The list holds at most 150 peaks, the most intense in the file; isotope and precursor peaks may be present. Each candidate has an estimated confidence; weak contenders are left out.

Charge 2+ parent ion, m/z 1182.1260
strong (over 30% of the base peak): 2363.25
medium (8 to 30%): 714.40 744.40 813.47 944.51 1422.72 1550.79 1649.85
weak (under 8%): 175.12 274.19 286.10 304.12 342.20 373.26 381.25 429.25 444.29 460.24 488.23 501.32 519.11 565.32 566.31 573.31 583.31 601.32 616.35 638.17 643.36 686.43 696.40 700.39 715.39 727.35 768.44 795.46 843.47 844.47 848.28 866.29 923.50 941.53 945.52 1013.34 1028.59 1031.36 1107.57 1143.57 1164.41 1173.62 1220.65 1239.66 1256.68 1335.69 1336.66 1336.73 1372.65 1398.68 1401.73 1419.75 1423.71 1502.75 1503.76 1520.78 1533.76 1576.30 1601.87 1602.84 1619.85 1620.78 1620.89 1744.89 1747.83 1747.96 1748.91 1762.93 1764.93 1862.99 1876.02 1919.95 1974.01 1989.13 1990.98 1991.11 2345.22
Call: ATSDLLLVQSDLYTVQDGAVVR
ID confidence: high
Other contenders: -
PTMs: none
Calculated monoisotopic mass: 2362.2380 Da
Share of listed intensity explained: 88%
Measured neutral mass: 2362.237 Da
Residues the ladder does not order: A1-D4
Peak annotations: 2363.25 p; 1550.79 y14; 1649.85 y15; 744.40 y7; 944.51 y9; 1422.72 y13; 714.40 b7; 813.47 b8; 1107.57 y10; 1419.75 b13; 843.47 y8; 616.35 y6; 1335.69 y12; 1762.93 y16; 601.32 b6; 941.53 b9; 373.26 y3; 501.32 y5; 1256.68 b12; 1220.65 y11; 1533.76 y14-NH3; 945.52 y9 iso1; 488.23 b5; 1520.78 b14; 583.31 b6-H2O; 274.19 y2; 696.40 b7-H2O; 1602.84 b15-NH3; 1401.73 b13-H2O; 1619.85 b15; 1990.98 b19; 175.12 y1; 1173.62 p-NH3(2+); 795.46 b8-H2O; 1502.75 b14-H2O; 1143.57 b11; 1876.02 y17; 460.24 a5; 444.29 y4; 844.47 y8 iso1; 1919.95 b18; 1744.89 y16-H2O; 923.50 b9-H2O; 342.20 internal DLL; 1239.66 b12-NH3; 1989.13 y18; 1503.76 b14-H2O iso1

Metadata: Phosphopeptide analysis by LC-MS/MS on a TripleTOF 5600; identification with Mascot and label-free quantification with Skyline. Digestion: trypsin. These spectra were measured on TripleTOF 5600.